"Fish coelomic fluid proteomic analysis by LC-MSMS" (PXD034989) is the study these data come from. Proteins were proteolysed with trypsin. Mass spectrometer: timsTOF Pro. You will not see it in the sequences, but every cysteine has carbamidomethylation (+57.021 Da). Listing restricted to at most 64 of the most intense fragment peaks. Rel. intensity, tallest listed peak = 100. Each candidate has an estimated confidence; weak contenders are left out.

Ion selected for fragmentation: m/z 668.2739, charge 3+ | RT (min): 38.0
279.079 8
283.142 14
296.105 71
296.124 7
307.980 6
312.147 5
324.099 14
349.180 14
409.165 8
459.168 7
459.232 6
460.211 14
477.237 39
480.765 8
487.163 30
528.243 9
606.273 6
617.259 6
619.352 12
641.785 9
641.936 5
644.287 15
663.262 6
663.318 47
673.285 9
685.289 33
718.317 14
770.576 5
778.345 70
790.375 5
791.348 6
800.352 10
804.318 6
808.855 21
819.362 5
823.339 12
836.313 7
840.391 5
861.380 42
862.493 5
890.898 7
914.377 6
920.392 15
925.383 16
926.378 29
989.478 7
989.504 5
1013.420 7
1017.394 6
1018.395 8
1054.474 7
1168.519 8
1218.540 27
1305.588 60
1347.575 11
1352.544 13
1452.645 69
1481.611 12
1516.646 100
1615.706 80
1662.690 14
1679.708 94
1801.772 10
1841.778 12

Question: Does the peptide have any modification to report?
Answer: Yep: oxidation on M9.

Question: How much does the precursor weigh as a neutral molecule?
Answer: 2001.800 Da, where the mass equals 3 times (m/z − 1.00728).

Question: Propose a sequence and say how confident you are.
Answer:
  CYYFSNDKM(ox)DWQSSR - 99%

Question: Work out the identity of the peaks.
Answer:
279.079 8 ?
283.142 14 ?
296.105 71 a(2)
296.124 7 ?
307.980 6 ?
312.147 5 ?
324.099 14 b(2)
349.180 14 y(3)
409.165 8 ?
459.168 7 a(3)
459.232 6 y(4)-18
460.211 14 y(4)-17
477.237 39 y(4)
480.765 8 ?
487.163 30 b(3)
528.243 9 ?
606.273 6 ?
617.259 6 ?
619.352 12 ?
641.785 9 y(10)(2+)
641.936 5 ?
644.287 15 ?
663.262 6 ?
663.318 47 y(5)
673.285 9 ?
685.289 33 y(11)(2+)
718.317 14 ?
770.576 5 ?
778.345 70 y(6)
790.375 5 ?
791.348 6 ?
800.352 10 ?
804.318 6 ?
808.855 21 ?
819.362 5 ?
823.339 12 ?
836.313 7 ?
840.391 5 ?
861.380 42 y(7)-64
862.493 5 ?
890.898 7 ?
914.377 6 ?
920.392 15 ?
925.383 16 y(7)
926.378 29 ?
989.478 7 y(8)-64
989.504 5 ?
1013.420 7 ?
1017.394 6 ?
1018.395 8 ?
1054.474 7 ?
1168.519 8 y(9)
1218.540 27 y(10)-64
1305.588 60 ?
1347.575 11 ?
1352.544 13 y(11)-17
1452.645 69 y(12)-64
1481.611 12 ?
1516.646 100 y(12)
1615.706 80 y(13)-64
1662.690 14 y(13)-17
1679.708 94 y(13)
1801.772 10 ?
1841.778 12 ?

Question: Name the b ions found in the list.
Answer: b2 and b3.

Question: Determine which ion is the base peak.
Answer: Peak m/z 1516.646 -> y(12): the last 12 residues (FSNDKMDWQSSR), charge 1+.

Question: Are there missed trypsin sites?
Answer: The chain stayed uncut after K8, which makes 1.